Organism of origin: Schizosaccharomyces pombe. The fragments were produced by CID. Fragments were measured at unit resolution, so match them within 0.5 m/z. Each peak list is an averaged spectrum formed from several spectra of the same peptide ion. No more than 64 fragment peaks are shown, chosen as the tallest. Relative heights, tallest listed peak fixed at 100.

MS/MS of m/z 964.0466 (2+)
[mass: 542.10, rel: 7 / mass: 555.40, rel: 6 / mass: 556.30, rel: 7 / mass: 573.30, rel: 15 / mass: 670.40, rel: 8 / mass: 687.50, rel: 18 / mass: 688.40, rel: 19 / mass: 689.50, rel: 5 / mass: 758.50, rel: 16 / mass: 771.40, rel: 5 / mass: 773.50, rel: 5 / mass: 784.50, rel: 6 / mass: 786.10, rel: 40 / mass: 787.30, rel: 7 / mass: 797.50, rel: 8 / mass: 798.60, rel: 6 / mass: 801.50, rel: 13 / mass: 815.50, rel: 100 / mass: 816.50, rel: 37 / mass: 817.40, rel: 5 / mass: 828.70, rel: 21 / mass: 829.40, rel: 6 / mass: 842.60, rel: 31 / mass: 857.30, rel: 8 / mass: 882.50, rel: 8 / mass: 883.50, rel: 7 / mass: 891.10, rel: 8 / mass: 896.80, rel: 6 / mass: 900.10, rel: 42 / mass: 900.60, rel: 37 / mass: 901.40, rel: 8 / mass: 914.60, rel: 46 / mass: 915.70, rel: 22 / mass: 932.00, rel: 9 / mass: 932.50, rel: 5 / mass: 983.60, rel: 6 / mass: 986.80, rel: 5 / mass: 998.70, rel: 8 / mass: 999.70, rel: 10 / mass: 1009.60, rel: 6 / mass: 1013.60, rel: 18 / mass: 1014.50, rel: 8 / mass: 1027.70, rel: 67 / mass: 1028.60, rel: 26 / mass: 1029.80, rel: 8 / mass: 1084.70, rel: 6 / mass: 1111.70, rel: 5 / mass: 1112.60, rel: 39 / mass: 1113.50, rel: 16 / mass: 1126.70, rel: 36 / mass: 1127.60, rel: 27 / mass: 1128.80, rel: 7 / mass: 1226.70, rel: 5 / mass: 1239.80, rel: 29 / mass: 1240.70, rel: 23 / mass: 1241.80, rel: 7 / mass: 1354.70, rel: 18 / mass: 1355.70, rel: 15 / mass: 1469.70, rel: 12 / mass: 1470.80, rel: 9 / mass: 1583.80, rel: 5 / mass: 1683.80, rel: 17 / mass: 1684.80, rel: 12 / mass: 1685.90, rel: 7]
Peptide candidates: {"KSEIDDIVLVGGSTRIPK": "very strong"}
Modified residues: none
Calculated monoisotopic mass: 1926.0786 Da
Cleavages seen: 11 of 17
From protein: Endoplasmic reticulum chaperone BiP (bip1, P36604)
Location: 358-375
Protein's organism: Schizosaccharomyces pombe
Stretches of unproven order: S2-D5, S13-R15, P17-K18
Interpreted peaks: b5-NH3 at 556.30, b5 at 573.30, b6-H2O at 670.40, b6 at 688.40, b6 iso1 at 689.50, y7 at 758.50, a7 at 773.50, b7-NH3 at 784.50, b15²⁺ at 786.10, y8-H2O at 797.50, b7 at 801.50, y8 at 815.50, y8 iso1 at 816.50, b16²⁺ at 842.60, b8-H2O at 882.50, y17²⁺ at 900.10, y9 at 914.60, y9 iso1 at 915.70, y10-H2O at 1009.60, b9 at 1013.60, b9 iso1 at 1014.50, y10 at 1027.70, y10 iso1 at 1028.60, a10 at 1084.70, b10 at 1112.60, b10 iso1 at 1113.50, y11 at 1126.70, y11 iso1 at 1127.60, b12 at 1226.70, y12 at 1239.80, y12 iso1 at 1240.70, y13 at 1354.70, y13 iso1 at 1355.70